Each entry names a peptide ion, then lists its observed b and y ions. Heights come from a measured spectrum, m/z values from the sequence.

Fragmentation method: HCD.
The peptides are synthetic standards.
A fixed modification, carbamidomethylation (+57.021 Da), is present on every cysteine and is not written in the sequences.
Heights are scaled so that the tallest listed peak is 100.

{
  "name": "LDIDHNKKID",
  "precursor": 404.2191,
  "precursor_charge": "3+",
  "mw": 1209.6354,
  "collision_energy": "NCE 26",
  "moz": [134.045,229.118,247.129,309.184,375.224,377.714,435.227,457.229,482.764,491.769,503.319,539.306,549.283,617.362,754.421,836.426,869.448,964.521],
  "intensity": [2,10,8,1,3,19,16,1,34,38,2,1,100,4,3,1,4,1],
  "assignment": ["y1","b2","y2","y5 2+","y3","y6 2+","y7 2+","b4","b8 2+","y8 2+","y4","b9 2+","y9 2+","y5","y6","b7","y7","b8"]
}

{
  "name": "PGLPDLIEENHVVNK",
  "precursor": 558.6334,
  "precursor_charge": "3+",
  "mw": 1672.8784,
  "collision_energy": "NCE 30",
  "moz": [147.113,155.081,261.156,268.166,298.679,355.701,360.224,365.218,420.222,459.293,480.245,484.743,541.285,593.329,596.352,597.828,608.304,655.341,657.838,703.867,706.413,710.394,760.409,764.394,788.920,835.456,839.437,968.480,1078.542,1081.564,1194.648,1309.675],
  "intensity": [18,89,35,49,4,4,15,2,2,9,14,9,7,19,4,10,8,14,6,100,5,10,9,4,13,4,18,30,2,10,3,3],
  "assignment": ["y1","b2","y2","b3","y5 2+","y6 2+","y3","b4","y7 2+","y4","b5","y8 2+","y9 2+","b6","y5","y10 2+","b11 2+","y11 2+","b12 2+","y12 2+","b7","y6","y13 2+","b14 2+","y14 2+","b8","y7","y8","b10","y9","y10","y11"]
}

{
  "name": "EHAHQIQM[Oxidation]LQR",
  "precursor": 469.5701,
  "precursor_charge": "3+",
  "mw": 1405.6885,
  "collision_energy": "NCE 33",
  "moz": [175.119,267.109,303.178,338.146,358.677,422.707,475.205,535.282,563.297,570.801,691.356],
  "intensity": [100,57,43,43,53,20,63,41,33,41,77],
  "assignment": ["y1","b2","y2","b3","b6 2+","b7 2+","b4","y8 2+","y4","y9 2+","y5"]
}

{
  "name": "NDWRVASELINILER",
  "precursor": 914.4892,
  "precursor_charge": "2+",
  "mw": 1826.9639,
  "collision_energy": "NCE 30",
  "moz": [175.119,416.156,417.246,572.258,644.373,671.326,706.370,706.915,799.954,870.541,958.438,999.583,1071.522,1086.615,1157.652,1184.606,1256.721,1298.649,1653.859],
  "intensity": [6,1,1,1,1,1,1,1,100,2,1,1,1,2,3,1,3,1,1],
  "assignment": ["y1","b3","y3","b4","y5","b5","b12 2+","y12 2+","y13 2+","y7","b8","y8","b9","y9","y10","b10","y11","b11","b14"]
}

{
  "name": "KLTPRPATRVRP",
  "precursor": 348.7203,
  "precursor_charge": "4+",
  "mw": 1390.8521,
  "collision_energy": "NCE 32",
  "moz": [116.071,266.164,272.172,318.198,341.214,350.217,350.549,371.240,384.232,398.743,421.926,440.287,476.794,525.320,575.844,796.479],
  "intensity": [4,1,2,2,1,4,19,3,19,22,100,1,2,6,2,1],
  "assignment": ["y1","y7 3+","y2","y8 3+","b9 3+","y6 2+","y9 3+","y3","y10 3+","y7 2+","y11 3+","b4","y8 2+","y9 2+","y10 2+","y7"]
}

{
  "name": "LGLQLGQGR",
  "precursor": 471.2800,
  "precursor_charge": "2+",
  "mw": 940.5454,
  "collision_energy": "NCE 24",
  "moz": [171.113,175.119,232.140,284.197,329.685,360.199,386.227,412.255,414.738,417.220,525.340,530.305,582.361,658.363,710.420,771.447,828.469],
  "intensity": [11,2,10,16,14,6,31,33,4,100,16,88,2,65,1,10,37],
  "assignment": ["b2","y1","y2","b3","y6 2+","y3","y7 2+","b4","y8 2+","y4","b5","y5","b6","y6","b7","y7","y8"]
}

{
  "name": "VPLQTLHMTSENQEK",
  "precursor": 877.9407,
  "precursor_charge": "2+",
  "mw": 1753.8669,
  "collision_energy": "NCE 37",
  "moz": [147.113,197.128,276.155,310.213,438.271,518.257,723.338,734.332,789.462,835.379,966.420,1103.479,1216.563,1317.610],
  "intensity": [55,98,28,35,56,54,24,47,28,100,69,98,27,33],
  "assignment": ["y1","b2","y2","b3","b4","y4","y12 2+","y6","b7","y7","y8","y9","y10","y11"]
}